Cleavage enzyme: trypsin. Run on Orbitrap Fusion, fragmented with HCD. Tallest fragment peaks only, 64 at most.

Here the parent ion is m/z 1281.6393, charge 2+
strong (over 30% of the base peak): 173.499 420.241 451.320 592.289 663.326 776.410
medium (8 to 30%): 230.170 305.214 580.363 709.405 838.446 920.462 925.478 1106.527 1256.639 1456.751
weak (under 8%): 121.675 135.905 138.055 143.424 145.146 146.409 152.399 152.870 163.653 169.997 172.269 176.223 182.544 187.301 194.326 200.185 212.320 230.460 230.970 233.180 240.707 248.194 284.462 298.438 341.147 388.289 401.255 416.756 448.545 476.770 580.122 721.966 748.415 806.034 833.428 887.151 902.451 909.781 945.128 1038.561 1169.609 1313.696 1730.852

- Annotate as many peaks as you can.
  451.320 (y1), 580.363 (y2), 709.405 (y3), 838.446 (y4), 925.478 (y5), 1038.561 (y6), 1169.609 (y7), 1256.639 (y8), 1456.751 (y10), 420.241 (b1), 592.289 (b3), 663.326 (b4), 776.410 (b5), 833.428 (b6), 920.462 (b7), 1106.527 (b9), 902.451 (b7-H2O), 748.415 (a5), 305.214 (whole tag)

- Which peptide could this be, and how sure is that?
  - (tmtpro)-DGDAIGSADLSSMLSEEEK(tmtpro) - 99%

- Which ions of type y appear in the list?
  y1, y2, y3, y4, y5, y6, y7, y8 and y10.

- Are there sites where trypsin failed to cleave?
  None.

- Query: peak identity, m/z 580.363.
  You are looking at y2 at m/z 580.363, which corresponds to the last 2 residues (EK), charge 1+.